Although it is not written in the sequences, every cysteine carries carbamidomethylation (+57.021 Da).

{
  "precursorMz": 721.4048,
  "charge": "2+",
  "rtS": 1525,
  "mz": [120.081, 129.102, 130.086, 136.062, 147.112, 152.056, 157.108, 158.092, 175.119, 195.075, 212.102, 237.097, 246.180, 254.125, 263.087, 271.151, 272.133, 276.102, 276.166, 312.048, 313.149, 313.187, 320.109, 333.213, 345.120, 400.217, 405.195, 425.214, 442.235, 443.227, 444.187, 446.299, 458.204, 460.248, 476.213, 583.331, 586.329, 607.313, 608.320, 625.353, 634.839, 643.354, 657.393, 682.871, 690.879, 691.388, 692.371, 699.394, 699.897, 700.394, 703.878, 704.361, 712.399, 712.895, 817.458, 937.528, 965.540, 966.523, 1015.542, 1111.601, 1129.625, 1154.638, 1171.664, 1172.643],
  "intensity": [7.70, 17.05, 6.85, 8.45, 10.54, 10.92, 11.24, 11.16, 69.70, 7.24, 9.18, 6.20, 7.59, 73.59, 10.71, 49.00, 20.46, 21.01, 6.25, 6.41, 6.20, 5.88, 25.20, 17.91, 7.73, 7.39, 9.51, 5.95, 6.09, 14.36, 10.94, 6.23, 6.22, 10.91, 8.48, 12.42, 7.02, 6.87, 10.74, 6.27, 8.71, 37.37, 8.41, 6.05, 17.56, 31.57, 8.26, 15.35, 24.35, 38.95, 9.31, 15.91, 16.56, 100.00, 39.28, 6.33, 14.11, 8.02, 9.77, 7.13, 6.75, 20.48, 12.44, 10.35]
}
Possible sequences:
1) NRPTRPIFPSTR (secure)
Mods: none
Molecular formula: C63H104N22O17
Calculated monoisotopic mass: 1440.7950 Da
Matched intensity: 48%
Observed mass: 1440.795 Da
Residues whose order the peaks leave open: N1-R2, P3-R5, P6-I7, P9-S10
Annotated peaks: immonium F = 120.081, y1-H2O = 157.108, y1-NH3 = 158.092, y1 = 175.119, b2-NH3 = 254.125, b2 = 271.151, y2 = 276.166, y4-H2O = 442.235, y4-NH3 = 443.227, y4 = 460.248, y10^2 = 586.329, y5 = 607.313, b5-NH3 = 608.320, b5 = 625.353, precursor-H2O^2 = 712.399, precursor-NH3^2 = 712.895, y7 = 817.458, b8-NH3 = 965.540, y10-NH3 = 1154.638, y10 = 1171.664

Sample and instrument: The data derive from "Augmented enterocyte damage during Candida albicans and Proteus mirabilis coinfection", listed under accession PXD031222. Species in the dataset: Candida albicans and Proteus mirabilis HI4320. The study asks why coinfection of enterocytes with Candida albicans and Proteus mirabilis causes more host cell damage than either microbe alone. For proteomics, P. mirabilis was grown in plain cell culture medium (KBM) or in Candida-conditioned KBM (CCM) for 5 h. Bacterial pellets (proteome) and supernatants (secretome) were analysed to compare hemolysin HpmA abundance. Conditions of this sample: strain: HI4320; medium: KBM cell culture medium; treatment: none (unconditioned medium); time: 5 h. The protease used was trypsin. MS instrument: Q Exactive HF.